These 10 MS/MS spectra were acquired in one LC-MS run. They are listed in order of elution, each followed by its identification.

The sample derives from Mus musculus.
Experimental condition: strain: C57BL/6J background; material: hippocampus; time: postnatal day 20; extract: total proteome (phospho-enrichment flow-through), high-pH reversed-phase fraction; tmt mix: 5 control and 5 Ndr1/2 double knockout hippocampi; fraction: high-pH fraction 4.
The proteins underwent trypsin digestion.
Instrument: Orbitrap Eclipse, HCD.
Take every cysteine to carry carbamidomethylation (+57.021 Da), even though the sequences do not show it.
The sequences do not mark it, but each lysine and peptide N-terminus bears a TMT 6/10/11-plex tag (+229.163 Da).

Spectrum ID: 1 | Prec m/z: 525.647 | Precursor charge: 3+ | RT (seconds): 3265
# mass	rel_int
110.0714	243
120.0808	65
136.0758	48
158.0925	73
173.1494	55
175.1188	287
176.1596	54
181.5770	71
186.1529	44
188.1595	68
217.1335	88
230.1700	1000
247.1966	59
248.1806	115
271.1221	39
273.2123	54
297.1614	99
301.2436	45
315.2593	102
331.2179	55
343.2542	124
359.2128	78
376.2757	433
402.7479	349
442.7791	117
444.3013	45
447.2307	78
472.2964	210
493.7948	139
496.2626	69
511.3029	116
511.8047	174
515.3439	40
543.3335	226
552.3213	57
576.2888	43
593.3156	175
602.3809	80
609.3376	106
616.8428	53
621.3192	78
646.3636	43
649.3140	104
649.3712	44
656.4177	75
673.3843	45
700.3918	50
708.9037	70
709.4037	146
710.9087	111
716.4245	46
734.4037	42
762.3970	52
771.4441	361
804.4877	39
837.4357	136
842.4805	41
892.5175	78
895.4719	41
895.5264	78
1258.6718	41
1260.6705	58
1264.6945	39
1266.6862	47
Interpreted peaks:
y1: 376.2757
y5: 804.4877
y5^2: 402.7479
y8^2: 552.3213
y9^2: 616.8428
b1: 343.2542
b2: 472.2964
b3: 543.3335
b4: 656.4177
b5: 771.4441
b6: 842.4805
y3-NH3: 602.3809
y4-NH3: 716.4245
a1: 315.2593
a2: 444.3013
a3: 515.3439
whole tag: 230.1700
Sequence: LEALDANSRK
Confidence: secure
Alternatives: none
Species: Mus musculus
Measured neutral mass: 1573.919 Da

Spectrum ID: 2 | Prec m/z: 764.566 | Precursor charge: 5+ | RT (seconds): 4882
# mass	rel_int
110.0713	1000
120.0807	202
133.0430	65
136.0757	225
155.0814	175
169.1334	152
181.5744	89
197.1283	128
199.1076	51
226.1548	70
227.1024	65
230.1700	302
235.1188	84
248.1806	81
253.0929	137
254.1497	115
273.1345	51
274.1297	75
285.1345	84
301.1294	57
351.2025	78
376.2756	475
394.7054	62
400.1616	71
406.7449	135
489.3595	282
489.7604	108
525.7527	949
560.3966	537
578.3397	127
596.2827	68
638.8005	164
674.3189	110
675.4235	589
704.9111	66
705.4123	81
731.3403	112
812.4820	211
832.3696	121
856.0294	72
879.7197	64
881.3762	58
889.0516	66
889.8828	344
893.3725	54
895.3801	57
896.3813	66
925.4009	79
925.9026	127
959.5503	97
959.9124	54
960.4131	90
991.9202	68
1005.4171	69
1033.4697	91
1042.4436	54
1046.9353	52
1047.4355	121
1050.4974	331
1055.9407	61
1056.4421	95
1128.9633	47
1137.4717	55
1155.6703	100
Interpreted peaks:
y1: 376.2756
y2: 489.3595
y3: 560.3966
y4: 675.4235
y5: 812.4820
y5^2: 406.7449
y6: 959.5503
y8: 1155.6703
y8^2: 578.3397
y11^2: 704.9111
b5^2: 394.7054
b7: 1050.4974
b7^2: 525.7527
b9^2: 638.8005
b10^2: 674.3189
b11^2: 731.3403
b13^2: 832.3696
b14^2: 889.8828
b15^2: 925.4009
b16^2: 1005.4171
b17^2: 1055.9407
b18^2: 1137.4717
b7-NH3: 1033.4697
b14-NH3^2: 881.3762
b17-H2O^2: 1046.9353
b17-NH3^2: 1047.4355
b18-NH3^2: 1128.9633
internal PG: 155.0814
internal VP-CO: 169.1334
internal VP: 197.1283
internal PE-CO: 199.1076
internal PE: 227.1024
internal HP: 235.1188
internal HD: 253.0929
internal PGV: 254.1497
internal YH-CO: 273.1345
internal FH: 285.1345
internal YH: 301.1294
internal PGVP: 351.2025
internal FHD: 400.1616
internal PVFHD: 596.2827
immonium H: 110.0713
immonium F: 120.0807
immonium C(cam): 133.0430
immonium Y: 136.0757
whole tag: 230.1700
y11^2 iso1: 705.4123
b15^2 iso1: 925.9026
b17^2 iso1: 1056.4421
Sequence: GCGQRFDPEANSDDACTYHPGVPVFHDALK
Confidence: secure
Alternatives: none
Species: Mus musculus
Measured neutral mass: 3817.794 Da

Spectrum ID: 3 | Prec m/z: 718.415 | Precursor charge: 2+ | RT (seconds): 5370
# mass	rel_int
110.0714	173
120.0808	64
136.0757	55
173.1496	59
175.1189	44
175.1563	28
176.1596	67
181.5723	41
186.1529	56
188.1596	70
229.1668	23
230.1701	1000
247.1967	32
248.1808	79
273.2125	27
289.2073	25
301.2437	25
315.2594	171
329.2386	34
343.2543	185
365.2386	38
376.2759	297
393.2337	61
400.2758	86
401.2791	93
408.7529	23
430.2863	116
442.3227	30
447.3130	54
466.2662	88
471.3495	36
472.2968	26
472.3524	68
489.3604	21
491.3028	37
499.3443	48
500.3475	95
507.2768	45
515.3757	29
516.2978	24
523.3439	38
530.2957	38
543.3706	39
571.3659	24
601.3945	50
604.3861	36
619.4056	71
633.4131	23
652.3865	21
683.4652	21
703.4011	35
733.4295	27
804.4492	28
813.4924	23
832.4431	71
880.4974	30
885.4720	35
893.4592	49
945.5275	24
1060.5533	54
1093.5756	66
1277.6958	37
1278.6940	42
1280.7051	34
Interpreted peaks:
y1: 376.2759
y2: 491.3028
y3: 604.3861
y4: 733.4295
y5: 893.4592
y7: 1093.5756
b1: 343.2543
b2: 430.2863
b3: 543.3706
b4: 703.4011
b5: 832.4431
b6: 945.5275
b7: 1060.5533
a1: 315.2594
a3: 515.3757
a5: 804.4492
whole tag: 230.1701
Sequence: ISICEIDK
Confidence: secure
Alternatives: none
Species: Mus musculus
Measured neutral mass: 1434.815 Da

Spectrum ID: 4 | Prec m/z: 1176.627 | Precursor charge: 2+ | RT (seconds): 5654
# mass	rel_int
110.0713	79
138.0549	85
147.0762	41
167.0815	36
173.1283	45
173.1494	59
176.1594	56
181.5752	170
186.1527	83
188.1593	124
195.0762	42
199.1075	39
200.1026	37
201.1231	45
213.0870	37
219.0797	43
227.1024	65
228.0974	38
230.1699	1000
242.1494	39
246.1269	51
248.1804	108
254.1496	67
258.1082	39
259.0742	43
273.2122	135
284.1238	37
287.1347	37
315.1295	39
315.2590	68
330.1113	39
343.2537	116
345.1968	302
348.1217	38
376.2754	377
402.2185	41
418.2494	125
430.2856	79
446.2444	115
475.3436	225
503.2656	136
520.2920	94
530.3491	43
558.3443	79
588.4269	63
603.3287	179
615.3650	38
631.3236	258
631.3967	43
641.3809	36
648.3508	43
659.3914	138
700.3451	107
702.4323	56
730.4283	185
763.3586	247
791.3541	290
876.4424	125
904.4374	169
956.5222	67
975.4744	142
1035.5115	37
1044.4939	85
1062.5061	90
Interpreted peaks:
y1: 376.2754
y2: 475.3436
y3: 588.4269
b1: 345.1968
b2: 446.2444
b3: 503.2656
b4: 631.3236
b5: 791.3541
b6: 904.4374
b7: 975.4744
b8: 1062.5061
b8-H2O: 1044.4939
a2: 418.2494
a4: 603.3287
a5: 763.3586
a6: 876.4424
internal TGQ: 287.1347
whole tag: 230.1699
Sequence: DTGQCLASLQESSGTIVK
Confidence: secure
Alternatives: none
Species: Mus musculus
Measured neutral mass: 2351.239 Da

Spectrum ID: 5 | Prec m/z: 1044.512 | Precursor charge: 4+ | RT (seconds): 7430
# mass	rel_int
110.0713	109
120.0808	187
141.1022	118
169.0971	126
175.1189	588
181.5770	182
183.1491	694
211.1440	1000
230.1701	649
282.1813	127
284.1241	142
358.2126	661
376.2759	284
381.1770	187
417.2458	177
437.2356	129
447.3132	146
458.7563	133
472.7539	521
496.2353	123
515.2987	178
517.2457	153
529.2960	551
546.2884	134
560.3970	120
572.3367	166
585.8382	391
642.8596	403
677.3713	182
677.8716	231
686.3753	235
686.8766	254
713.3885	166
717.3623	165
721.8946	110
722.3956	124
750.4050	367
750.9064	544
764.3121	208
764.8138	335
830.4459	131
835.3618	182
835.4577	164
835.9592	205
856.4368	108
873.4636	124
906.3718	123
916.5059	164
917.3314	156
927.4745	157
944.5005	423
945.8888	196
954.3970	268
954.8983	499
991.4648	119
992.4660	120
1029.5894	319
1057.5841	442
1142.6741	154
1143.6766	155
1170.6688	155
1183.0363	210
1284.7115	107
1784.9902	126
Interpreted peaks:
y1: 175.1189
y3: 417.2458
y4: 546.2884
y6: 835.3618
y7: 991.4648
y7^2: 496.2353
y12^2: 764.3121
y16^2: 954.3970
b3: 572.3367
b6: 873.4636
b6^2: 437.2356
b7: 944.5005
b7^2: 472.7539
b8: 1057.5841
b8^2: 529.2960
b9: 1170.6688
b9^2: 585.8382
b10: 1284.7115
b10^2: 642.8596
b11^2: 686.3753
b12^2: 721.8946
b13^2: 750.4050
b15^2: 835.4577
y16-NH3^2: 945.8888
b6-NH3: 856.4368
b7-NH3: 927.4745
b11-H2O^2: 677.3713
a7: 916.5059
a8: 1029.5894
a9: 1142.6741
internal AP-CO: 141.1022
internal AP: 169.0971
internal PL-CO: 183.1491
internal PL: 211.1440
internal APL: 282.1813
internal PAD: 284.1241
internal PLF: 358.2126
internal PPAD: 381.1770
immonium F: 120.0808
whole tag: 230.1701
b11-H2O^2 iso1: 677.8716
b11^2 iso1: 686.8766
b12^2 iso1: 722.3956
b13^2 iso1: 750.9064
y12^2 iso1: 764.8138
b15^2 iso1: 835.9592
y16^2 iso1: 954.8983
y7 iso1: 992.4660
a9 iso1: 1143.6766
Sequence: ARDETAALLNSAGLGAAPLFVPPADCSSSDRCEELER
Confidence: probable
Alternatives: none
Species: Mus musculus
Measured neutral mass: 4174.019 Da

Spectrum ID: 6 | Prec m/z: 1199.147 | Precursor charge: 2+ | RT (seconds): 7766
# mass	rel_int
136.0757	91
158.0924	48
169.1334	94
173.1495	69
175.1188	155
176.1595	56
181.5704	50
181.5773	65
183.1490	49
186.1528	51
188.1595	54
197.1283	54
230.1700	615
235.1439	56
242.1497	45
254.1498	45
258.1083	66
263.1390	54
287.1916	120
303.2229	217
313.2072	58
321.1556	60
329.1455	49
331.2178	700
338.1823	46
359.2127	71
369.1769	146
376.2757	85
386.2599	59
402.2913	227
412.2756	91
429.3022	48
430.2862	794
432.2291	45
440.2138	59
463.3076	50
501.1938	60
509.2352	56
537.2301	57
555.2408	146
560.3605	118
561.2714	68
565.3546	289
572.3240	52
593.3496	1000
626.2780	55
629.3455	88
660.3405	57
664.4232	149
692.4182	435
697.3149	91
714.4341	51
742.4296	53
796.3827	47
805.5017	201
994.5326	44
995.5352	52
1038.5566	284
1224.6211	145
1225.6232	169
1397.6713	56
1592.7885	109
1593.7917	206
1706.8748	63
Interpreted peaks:
y1: 175.1188
y2: 338.1823
y10: 1038.5566
y12: 1224.6211
y16: 1592.7885
b1: 331.2178
b2: 430.2862
b3: 593.3496
b4: 692.4182
b5: 805.5017
y1-NH3: 158.0924
y2-NH3: 321.1556
y4-NH3: 509.2352
b2-H2O: 412.2756
a1: 303.2229
a2: 402.2913
a3: 565.3546
a4: 664.4232
internal PV-CO: 169.1334
internal PV: 197.1283
internal VY-CO: 235.1439
internal AAV: 242.1497
internal PVG: 254.1498
internal ADA: 258.1083
internal VY: 263.1390
internal ADAA: 329.1455
internal PVGD: 369.1769
internal PVGDA: 440.2138
internal PVGDAD: 555.2408
immonium Y: 136.0757
whole tag: 230.1700
y12 iso1: 1225.6232
y16 iso1: 1593.7917
Sequence: TVYVLPVGDADAAVVATTSYR
Confidence: probable
Alternatives: none
Species: Mus musculus
Measured neutral mass: 2396.279 Da
Another precursor seems to contribute: EVNGLPIMESNYFDPSK, charge 2, m/z 1199.62; its peaks: y1 376.2757, y2 463.3076, y3 560.3605, b3 572.3240, b4 629.3455, b5 742.4296

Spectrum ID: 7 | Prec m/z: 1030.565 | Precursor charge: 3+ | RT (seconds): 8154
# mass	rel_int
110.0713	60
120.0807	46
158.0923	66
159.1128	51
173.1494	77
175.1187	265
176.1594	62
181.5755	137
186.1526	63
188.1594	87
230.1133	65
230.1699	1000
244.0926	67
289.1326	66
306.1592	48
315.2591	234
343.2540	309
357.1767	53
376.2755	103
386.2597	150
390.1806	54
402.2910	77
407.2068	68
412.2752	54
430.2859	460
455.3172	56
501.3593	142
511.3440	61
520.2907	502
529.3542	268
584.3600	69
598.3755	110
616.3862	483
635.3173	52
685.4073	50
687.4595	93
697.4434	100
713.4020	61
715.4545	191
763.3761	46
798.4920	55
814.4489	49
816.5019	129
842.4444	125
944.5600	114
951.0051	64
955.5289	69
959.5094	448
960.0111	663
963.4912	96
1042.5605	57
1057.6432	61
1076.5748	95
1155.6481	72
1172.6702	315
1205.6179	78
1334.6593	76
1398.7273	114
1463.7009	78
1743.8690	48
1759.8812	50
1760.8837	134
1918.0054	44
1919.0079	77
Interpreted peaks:
y1: 175.1187
y2: 306.1592
y3: 407.2068
y4: 520.2907
y5: 635.3173
y6: 763.3761
y8: 963.4912
y9: 1076.5748
y10: 1205.6179
y11: 1334.6593
y12: 1463.7009
y14: 1918.0054
y14^2: 959.5094
b1: 343.2540
b2: 430.2859
b3: 529.3542
b4: 616.3862
b5: 715.4545
b6: 816.5019
b7: 944.5600
b8: 1057.6432
b9: 1172.6702
y1-NH3: 158.0923
y2-NH3: 289.1326
y3-NH3: 390.1806
y14-NH3^2: 951.0051
b2-H2O: 412.2752
b3-H2O: 511.3440
b4-H2O: 598.3755
b5-H2O: 697.4434
b6-H2O: 798.4920
b9-NH3: 1155.6481
a1: 315.2591
a2: 402.2910
a3: 501.3593
a5: 687.4595
internal TQ: 230.1133
internal QD: 244.0926
internal QLD: 357.1767
internal PK: 455.3172
internal PKE: 584.3600
internal PKEE: 713.4020
internal PKEEE: 842.4444
internal PKEEEL: 955.5289
whole tag: 230.1699
y14^2 iso1: 960.0111
y14 iso1: 1919.0079
Sequence: LSVSVTQLDPKEEELSLQDITMR
Confidence: secure
Alternatives: none
Species: Mus musculus
Measured neutral mass: 3088.673 Da

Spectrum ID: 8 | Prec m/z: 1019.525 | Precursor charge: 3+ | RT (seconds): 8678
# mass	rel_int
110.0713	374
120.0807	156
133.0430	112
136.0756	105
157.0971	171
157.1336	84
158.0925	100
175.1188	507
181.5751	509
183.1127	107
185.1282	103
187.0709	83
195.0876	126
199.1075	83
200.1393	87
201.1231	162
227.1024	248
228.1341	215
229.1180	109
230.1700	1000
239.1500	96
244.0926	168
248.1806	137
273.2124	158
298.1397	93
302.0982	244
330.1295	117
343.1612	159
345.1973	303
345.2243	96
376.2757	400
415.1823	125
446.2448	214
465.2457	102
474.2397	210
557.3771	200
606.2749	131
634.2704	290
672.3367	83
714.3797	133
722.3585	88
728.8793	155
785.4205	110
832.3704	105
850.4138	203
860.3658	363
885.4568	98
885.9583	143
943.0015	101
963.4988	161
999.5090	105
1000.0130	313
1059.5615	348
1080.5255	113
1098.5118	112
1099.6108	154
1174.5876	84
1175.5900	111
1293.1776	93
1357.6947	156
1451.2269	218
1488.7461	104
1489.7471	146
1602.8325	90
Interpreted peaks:
y1: 175.1188
y3: 345.2243
y5: 557.3771
y9: 1059.5615
y10: 1174.5876
y13: 1488.7461
b1: 345.1973
b2: 474.2397
b3: 634.2704
b5: 860.3658
b13^2: 885.4568
b15^2: 999.5090
y1-NH3: 158.0925
b7-NH3: 1098.5118
a2: 446.2448
a3: 606.2749
a5: 832.3704
internal NLD: 343.1612
immonium C(cam): 133.0430
whole tag: 230.1700
b13^2 iso1: 885.9583
y10 iso1: 1175.5900
y13 iso1: 1489.7471
Sequence: DECPEVRLNIISNLDCVNEVIGIR
Confidence: probable
Alternatives: none
Measured neutral mass: 3055.553 Da

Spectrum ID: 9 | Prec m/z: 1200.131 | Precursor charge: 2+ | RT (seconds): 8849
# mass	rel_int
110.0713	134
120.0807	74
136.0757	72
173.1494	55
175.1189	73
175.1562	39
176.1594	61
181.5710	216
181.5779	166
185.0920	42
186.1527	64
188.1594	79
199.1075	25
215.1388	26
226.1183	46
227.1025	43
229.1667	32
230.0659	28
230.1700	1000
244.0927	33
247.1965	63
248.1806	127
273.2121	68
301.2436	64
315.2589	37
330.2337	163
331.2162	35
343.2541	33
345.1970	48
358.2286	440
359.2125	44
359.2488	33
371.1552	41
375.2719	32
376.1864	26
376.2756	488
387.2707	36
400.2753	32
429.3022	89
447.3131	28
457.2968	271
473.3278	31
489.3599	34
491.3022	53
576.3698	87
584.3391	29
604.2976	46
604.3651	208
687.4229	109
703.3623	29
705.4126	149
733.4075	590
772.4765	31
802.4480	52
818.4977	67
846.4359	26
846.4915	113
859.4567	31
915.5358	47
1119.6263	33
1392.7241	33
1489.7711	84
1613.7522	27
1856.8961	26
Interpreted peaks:
y1: 376.2756
y2: 491.3022
b1: 358.2286
b2: 457.2968
b3: 604.3651
b4: 733.4075
b5: 846.4915
y1-NH3: 359.2488
y4-CH4SO: 687.4229
y5-CH4SO: 802.4480
y6-CH4SO: 915.5358
y8-CH4SO: 1119.6263
y11-CH4SO: 1392.7241
y12-CH4SO: 1489.7711
a1: 330.2337
a2: 429.3022
a3: 576.3698
a4: 705.4126
a5: 818.4977
internal PS: 185.0920
internal GEG: 244.0927
internal PSGE: 371.1552
internal VFE: 376.1864
immonium F: 120.0807
whole tag: 230.1700
Sequence: QVFEIPSGEGFLDM(ox)IDK
Confidence: probable
Alternatives: none
Species: Mus musculus
Measured neutral mass: 2398.247 Da

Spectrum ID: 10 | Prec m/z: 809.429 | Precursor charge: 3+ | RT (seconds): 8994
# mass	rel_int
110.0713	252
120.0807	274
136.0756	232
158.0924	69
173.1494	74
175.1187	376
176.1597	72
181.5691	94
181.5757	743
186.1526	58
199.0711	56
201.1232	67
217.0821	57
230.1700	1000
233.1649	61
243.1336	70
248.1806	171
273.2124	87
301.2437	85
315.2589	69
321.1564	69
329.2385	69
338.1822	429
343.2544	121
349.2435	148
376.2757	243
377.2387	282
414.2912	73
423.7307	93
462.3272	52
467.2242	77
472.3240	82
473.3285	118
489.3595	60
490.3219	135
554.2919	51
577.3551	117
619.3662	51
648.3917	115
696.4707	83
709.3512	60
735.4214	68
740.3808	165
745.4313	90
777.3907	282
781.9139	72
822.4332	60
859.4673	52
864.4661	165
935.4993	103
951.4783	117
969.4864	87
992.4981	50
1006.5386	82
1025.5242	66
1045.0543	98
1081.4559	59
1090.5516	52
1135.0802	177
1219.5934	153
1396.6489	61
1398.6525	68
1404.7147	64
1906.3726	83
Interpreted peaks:
y1: 175.1187
y2: 338.1822
y3: 467.2242
y5: 709.3512
y6: 822.4332
y7: 951.4783
y8^2: 554.2919
y13^2: 781.9139
y18^2: 1025.5242
b1: 377.2387
b2: 490.3219
b3: 577.3551
b4: 648.3917
b5: 735.4214
b6: 864.4661
b7: 935.4993
b8: 1006.5386
b14^2: 859.4673
b17^2: 1045.0543
y1-NH3: 158.0924
y2-NH3: 321.1564
y8-NH3: 1090.5516
y9-NH3: 1219.5934
a1: 349.2435
a2: 462.3272
internal SE-H2O: 199.0711
internal LS: 201.1232
internal SE: 217.0821
internal LE: 243.1336
immonium F: 120.0807
immonium Y: 136.0756
whole tag: 230.1700
Sequence: FLSASEAAALERELLEEYR
Confidence: secure
Alternatives: none
Species: Mus musculus
Measured neutral mass: 2425.265 Da